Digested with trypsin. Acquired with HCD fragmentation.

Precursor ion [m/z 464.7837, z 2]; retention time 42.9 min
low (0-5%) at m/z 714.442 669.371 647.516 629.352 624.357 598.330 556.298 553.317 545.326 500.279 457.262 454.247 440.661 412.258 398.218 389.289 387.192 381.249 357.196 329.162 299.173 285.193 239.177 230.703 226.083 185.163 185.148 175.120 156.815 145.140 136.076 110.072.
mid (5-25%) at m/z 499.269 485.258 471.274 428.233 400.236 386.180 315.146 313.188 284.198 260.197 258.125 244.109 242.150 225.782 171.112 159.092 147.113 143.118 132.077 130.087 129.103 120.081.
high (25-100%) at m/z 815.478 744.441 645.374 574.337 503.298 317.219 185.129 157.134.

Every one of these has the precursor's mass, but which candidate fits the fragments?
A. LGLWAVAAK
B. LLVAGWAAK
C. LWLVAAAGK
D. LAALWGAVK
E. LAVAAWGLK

Option E.

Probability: 99%
Interpreted peaks: 129.103 y1-H2O, 130.087 y1-NH3, 143.118 int AV-CO, 147.113 y1, 157.134 a2, 159.092 immonium W, 171.112 int AV, 185.129 b2, 242.150 int AVA, 244.109 int WG, 258.125 int AW, 260.197 y2, 284.198 b3, 313.188 int AVAA, 315.146 int AWG, 317.219 y3, 329.162 int AAW, 386.180 int AAWG, 428.233 int VAAW, 503.298 y4, 574.337 y5, 645.374 y6, 669.371 b7, 744.441 y7, 815.478 y8